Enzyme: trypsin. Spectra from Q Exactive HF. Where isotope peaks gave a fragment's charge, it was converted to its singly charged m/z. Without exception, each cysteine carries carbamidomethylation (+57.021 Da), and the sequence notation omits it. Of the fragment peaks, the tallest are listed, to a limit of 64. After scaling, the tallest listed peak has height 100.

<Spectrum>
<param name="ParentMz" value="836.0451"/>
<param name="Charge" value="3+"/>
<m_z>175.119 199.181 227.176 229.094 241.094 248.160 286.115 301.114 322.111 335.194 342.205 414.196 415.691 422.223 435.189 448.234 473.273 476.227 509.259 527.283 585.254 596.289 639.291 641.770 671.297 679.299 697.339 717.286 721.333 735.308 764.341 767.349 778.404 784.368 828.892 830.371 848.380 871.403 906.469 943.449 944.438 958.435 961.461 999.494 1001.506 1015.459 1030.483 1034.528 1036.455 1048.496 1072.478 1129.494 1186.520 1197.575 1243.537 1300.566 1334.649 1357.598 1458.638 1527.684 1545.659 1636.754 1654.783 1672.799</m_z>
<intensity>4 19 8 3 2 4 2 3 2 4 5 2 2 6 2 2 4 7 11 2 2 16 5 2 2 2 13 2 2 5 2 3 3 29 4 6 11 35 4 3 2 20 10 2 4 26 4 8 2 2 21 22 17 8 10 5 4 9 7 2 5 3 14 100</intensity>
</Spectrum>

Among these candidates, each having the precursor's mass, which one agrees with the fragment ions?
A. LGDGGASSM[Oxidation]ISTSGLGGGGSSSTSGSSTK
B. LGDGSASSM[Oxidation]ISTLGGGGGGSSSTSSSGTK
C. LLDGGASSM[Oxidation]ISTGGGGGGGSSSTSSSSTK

(C)
Matches (b and y ions) = 3 for A, 1 for B and 25 for C.

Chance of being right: 0.99
Identified fragments:
871.403  y_9+
784.368  y_8+
1015.459  y_11+
1129.494  y_13+
1072.478  y_12+
958.435  y_10+
199.181  a_2+
1186.520  y_14+
596.289  y_6+
697.339  y_7+
848.380  b_9+
509.259  y_5+
961.461  b_10+
1243.537  y_15+
1357.598  y_17+
227.176  b_2+
1458.638  y_18+
830.371  precursor-NH3+++
422.223  y_4+
1300.566  y_16+
342.205  b_3+
1545.659  y_19+
1030.483  b_11-H2O+
335.194  y_3+
248.160  y_2+
767.349  y_8-NH3+
229.094  GGGG internal
943.449  b_10-H2O+
301.114  DGGA internal
435.189  SSM[Oxidation]I internal
585.254  y_14-NH3++
527.283  b_6+
1048.496  b_11+
679.299  y_17++
764.341  y_19-H2O++
641.770  y_16-H2O++